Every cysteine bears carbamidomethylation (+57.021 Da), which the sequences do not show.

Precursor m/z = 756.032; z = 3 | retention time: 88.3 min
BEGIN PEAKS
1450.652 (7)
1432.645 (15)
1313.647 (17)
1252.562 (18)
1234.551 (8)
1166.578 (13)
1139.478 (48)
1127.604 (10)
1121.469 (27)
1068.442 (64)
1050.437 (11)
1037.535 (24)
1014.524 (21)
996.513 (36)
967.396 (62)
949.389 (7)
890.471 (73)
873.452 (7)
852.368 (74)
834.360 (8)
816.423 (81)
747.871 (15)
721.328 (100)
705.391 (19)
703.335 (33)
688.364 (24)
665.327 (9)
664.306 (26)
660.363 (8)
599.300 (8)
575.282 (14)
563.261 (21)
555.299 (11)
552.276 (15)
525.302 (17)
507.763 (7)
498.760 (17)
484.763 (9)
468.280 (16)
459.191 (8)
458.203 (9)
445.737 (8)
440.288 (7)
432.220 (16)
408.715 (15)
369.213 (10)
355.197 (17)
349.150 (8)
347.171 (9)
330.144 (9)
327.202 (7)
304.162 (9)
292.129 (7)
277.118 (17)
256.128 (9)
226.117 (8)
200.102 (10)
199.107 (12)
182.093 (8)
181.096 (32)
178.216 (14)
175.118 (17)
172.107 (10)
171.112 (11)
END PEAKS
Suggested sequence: IPSAVGYQPTLATDMGTMQER
How sure: high
Modifications: none | Molecular formula: C96H156N26O33S2 | Calculated monoisotopic mass: 2265.0770 Da | Explained intensity: 69% | Backbone bonds with an ion: 16 of 20 | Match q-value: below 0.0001 | Protein's organism: Homo sapiens | Neutral mass: 2265.074 Da
Peaks accounted for:
171.112	internal AV
175.118	y1
181.096	internal PT-H2O
199.107	internal PT
226.117	internal QP
256.128	internal PSA
292.129	internal YQ
304.162	y2
349.150	internal GYQ
355.197	internal PSAV
369.213	b4
432.220	y3
440.288	a5
468.280	b5
525.302	b6
563.261	y4
575.282	internal PSAVGY
599.300	internal PTLATD
664.306	y5
688.364	b7
721.328	y6
816.423	b8
834.360	y7-H2O
852.368	y7
949.389	y8-H2O
967.396	y8
996.513	b10-H2O
1014.524	b10
1050.437	y9-H2O
1068.442	y9
1121.469	y10-H2O
1127.604	b11
1139.478	y10
1234.551	y11-H2O
1252.562	y11
1432.645	y13-H2O
1450.652	y13
Likely also present: QAFEFPQINYQK [z=2] - b2 200.102, b3 347.171, y4 552.276, y7 890.471, y8 1037.535, y9 1166.578, y10 1313.647

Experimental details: The sample was obtained from Homo sapiens. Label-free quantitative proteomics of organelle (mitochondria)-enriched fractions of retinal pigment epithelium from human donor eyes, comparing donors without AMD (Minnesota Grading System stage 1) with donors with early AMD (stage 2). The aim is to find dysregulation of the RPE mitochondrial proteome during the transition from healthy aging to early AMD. Conditions of this sample: material: retinal pigment epithelium, organelle-enriched fraction; clinical group: no AMD (Minnesota Grading System stage 1). Digestion of the proteins employed trypsin. For these measurements the instrument was Orbitrap Fusion Lumos.